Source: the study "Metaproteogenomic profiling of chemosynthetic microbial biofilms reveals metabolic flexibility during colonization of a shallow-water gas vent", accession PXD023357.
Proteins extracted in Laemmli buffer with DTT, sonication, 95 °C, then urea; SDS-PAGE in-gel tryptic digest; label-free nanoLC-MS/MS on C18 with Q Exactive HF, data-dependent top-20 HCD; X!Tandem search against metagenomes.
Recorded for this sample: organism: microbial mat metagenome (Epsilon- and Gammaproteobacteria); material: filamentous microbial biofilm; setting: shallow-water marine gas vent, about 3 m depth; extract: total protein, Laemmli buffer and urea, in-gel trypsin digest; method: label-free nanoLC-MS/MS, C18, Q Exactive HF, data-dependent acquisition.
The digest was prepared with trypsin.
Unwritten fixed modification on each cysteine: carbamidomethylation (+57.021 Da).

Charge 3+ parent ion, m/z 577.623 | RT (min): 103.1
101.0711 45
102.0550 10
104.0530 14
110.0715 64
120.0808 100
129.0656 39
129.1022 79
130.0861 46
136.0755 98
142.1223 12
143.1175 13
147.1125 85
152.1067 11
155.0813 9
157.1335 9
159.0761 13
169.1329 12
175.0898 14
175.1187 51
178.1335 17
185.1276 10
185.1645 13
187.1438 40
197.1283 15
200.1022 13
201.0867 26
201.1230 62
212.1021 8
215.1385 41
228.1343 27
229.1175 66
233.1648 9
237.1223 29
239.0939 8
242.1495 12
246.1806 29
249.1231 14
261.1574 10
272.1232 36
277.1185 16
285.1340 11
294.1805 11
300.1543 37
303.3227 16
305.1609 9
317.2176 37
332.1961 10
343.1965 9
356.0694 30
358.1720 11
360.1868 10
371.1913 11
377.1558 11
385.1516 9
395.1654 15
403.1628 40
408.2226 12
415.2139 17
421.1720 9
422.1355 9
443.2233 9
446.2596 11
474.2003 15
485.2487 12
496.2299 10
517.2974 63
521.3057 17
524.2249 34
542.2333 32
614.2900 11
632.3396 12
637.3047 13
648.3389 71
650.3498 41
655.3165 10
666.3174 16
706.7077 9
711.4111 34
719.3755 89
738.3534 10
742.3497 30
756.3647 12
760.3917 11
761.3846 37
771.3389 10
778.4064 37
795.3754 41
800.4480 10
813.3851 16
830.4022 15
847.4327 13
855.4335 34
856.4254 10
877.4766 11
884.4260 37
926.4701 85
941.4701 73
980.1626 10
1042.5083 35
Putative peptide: EQHFITGAQAMAEAVK, 0.99
Mods: none
Elemental formula: C75H119N21O24S
Calculated mass: 1729.8458 Da
Explained intensity: 46%
Bond coverage: 13 of 15
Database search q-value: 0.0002
Fragment matches: 101.0711 is imm(Q), 102.0550 is a1, 104.0530 is imm(M), 110.0715 is imm(H), 120.0808 is imm(F), 129.1022 is y1-H2O, 130.0861 is y1-NH3, 147.1125 is y1, 246.1806 is y2, 272.1232 is internal AEA, 300.1543 is internal EAV, 317.2176 is y3, 343.1965 is internal ITGA, 358.1720 is internal TGAQ, 360.1868 is y7++, 371.1913 is internal AEAV, 377.1558 is b3-H2O, 395.1654 is b3, 403.1628 is internal AMAE, 415.2139 is y8-H2O++, 446.2596 is y4, 517.2974 is y5, 524.2249 is b4-H2O, 542.2333 is b4, 637.3047 is b5-H2O, 648.3389 is y6, 655.3165 is b5, 719.3755 is y7, 738.3534 is b6-H2O, 756.3647 is b6, 795.3754 is b7-H2O, 813.3851 is b7, 830.4022 is y8-NH3, 847.4327 is y8, 856.4254 is a8, 884.4260 is b8